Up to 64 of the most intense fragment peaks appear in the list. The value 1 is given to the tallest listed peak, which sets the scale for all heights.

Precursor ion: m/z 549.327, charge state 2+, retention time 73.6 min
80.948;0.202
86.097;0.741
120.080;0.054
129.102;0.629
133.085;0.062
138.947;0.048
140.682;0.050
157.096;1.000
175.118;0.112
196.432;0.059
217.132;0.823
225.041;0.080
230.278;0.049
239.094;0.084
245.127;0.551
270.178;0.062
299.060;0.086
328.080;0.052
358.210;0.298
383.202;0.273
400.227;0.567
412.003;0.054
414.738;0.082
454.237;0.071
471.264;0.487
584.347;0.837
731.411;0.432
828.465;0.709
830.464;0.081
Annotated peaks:
| m/z | ion |
|---|---|
| 86.10 | imm L/I |
| 120.08 | imm F |
| 129.10 | a_1 |
| 157.10 | b_1 |
| 175.12 | y_1 |
| 217.13 | internal-PF-28 |
| 245.13 | internal-PF |
| 270.18 | b_2 |
| 358.21 | internal-LPF |
| 383.20 | y_4-17 |
| 400.23 | y_4 |
| 414.74 | y_8^2 |
| 454.24 | y_5-17 |
| 471.26 | y_5 |
| 584.35 | y_6 |
| 731.41 | y_7 |
| 828.47 | y_8 |
Likeliest peptide: [+43.0058]-LLPFLAPGAR
ID confidence: near certain
Modifications: carbamylation on the N-terminus
Chemical formula: C52H84N14O12
Intensity explained: 89%
Protein match: Protein HGH1 homolog (HGH1, Q9BTY7)
Location: 25-34
Neutral mass: 1096.639 Da
Order not shown by the fragments: P7-A9

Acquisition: Sample from Homo sapiens. The sample: material: lung tissue; clinical group: lung squamous cell carcinoma tumor; method: label-free LC-MS/MS, Q Exactive, basic reversed-phase fractionation; fraction: bRPLC fraction 10. Proteolysis was carried out with trypsin. Precursor fragmentation: HCD.